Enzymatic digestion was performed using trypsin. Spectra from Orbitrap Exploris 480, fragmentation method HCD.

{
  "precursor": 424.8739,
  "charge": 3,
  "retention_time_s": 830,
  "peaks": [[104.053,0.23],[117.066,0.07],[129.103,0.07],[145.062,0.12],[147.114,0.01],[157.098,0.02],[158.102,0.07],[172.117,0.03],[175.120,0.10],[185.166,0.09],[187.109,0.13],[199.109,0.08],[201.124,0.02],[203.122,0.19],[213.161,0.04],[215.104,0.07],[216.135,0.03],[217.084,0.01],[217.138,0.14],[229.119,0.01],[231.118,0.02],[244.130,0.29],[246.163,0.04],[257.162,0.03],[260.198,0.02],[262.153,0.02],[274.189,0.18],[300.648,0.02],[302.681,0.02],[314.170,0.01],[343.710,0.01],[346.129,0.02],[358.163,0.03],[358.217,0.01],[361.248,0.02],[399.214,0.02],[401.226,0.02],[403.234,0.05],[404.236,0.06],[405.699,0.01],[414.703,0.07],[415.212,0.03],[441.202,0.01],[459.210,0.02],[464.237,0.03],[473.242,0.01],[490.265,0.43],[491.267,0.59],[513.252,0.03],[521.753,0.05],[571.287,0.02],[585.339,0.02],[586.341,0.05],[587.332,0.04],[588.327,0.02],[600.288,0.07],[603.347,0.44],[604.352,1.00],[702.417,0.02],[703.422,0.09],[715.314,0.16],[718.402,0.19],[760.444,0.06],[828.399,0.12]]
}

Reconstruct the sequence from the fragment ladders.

Neutral mass 1271.600 Da (precursor m/z 424.8739, 3+).

Stepping through the y ions from the C-terminus, beginning from water plus a proton (19.018):
y1 175.120: +156.102 = R
y2 262.153: +87.033 = S
y3 399.214: +137.061 = H
y4 513.252: +114.038 = N
y5 600.288: +87.036 = S
y6 715.314: +115.026 = D
y7 828.399: +113.085 = L/I
MH+ minus the last y ion: 444.21 = a gap that this step does not resolve

Putting the steps together: <444.21>LDSNHSR. This is not a full sequence. I and L are not distinguished.

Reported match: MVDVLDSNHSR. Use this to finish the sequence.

MVDV weighs 444.204, for the gap of 444.21.
Total: 1271.593 Da calculated, 1271.600 Da from the precursor.

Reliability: 0.99
Explained peaks: 104.053 is imm. M, 175.120 is y1, 203.122 is a2, 231.118 is b2, 262.153 is y2, 300.648 is y5++, 358.163 is y6++, 399.214 is y3, 405.699 is y7-H2O++, 414.703 is y7++, 464.237 is y8++, 513.252 is y4, 521.753 is y9++, 571.287 is y10++, 600.288 is y5, 715.314 is y6, 828.399 is y7
Another precursor seems to contribute: SGVLSEVR, charge 2, m/z 423.74; its peaks: 145.062 is b2, 244.130 is b3, 274.189 is y2, 403.234 is y3, 490.265 is y4, 603.347 is y5, 702.417 is y6